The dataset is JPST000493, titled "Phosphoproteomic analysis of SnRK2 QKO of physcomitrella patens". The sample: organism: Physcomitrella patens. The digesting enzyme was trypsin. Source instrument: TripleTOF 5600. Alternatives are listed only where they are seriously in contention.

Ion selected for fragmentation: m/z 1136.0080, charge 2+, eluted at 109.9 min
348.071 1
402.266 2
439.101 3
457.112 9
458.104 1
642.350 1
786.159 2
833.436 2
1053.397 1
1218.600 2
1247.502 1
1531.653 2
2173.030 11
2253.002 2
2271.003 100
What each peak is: 402.266 = y4 | 833.436 = y9 | 1218.600 = y13 | 642.350 = b6 | 1053.397 = b9 +S(ph)ED | 2271.003 = precursor
Best match: VAEDVKS(ph)EDGAQESTGADAAKI
Estimated probability: 0.60
Not ruled out: none in contention